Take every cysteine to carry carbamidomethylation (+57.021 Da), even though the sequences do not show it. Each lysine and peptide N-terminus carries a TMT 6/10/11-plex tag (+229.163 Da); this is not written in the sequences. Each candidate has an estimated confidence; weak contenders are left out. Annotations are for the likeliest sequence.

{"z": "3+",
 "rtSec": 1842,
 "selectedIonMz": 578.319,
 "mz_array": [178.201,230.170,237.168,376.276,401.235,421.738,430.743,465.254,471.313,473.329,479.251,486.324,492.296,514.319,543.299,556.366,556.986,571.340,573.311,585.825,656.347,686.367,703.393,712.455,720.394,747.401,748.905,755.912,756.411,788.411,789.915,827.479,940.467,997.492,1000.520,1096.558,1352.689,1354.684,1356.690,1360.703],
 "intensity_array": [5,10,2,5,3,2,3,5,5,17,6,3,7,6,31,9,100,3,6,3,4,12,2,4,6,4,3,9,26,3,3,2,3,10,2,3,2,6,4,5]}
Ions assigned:
- 230.170: tag ion
- 237.168: y2++
- 376.276: y1+
- 401.235: b3+
- 421.738: b7++
- 473.329: y2+
- 479.251: b8++
- 486.324: a4+
- 514.319: b4+
- 556.366: y3-CH4SO+
- 556.986: precursor-CH4SO+++
- 571.340: b5+
- 686.367: b6+
- 712.455: y5-CH4SO+
- 827.479: y6-CH4SO+
- 940.467: b8-NH3+
- 997.492: b9-NH3+
- 1096.558: b10-NH3+
Proposed peptides:
1) GGGIGDRDGVM(ox)PK, secure, 99%
Mods: oxidation on M11
Chemical formula: C67[13C]8H127N19[15N]2O23S
Matched intensity: 59%
Cleavages seen: 8 of 12
Protein match: 5-aminolevulinate synthase, non-specific, mitochondrial (Alas1, Q8VC19)
Location: 425-437
Species: Mus musculus
Observed mass: 1731.935 Da
Order not fixed by the main ion series: G1-G3, G9-M11

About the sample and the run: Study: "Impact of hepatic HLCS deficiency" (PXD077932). Organism: Mus musculus. The sample: run type: fraction series; material: liver; genotype: Hlcs floxed; time: 24 h fasted; tmt mix: eGFP-injected control and iCre-injected Hlcs liver knockout; fraction: 15. The proteins underwent trypsin digestion. Mass spectrometer Orbitrap Fusion Lumos, fragmentation HCD.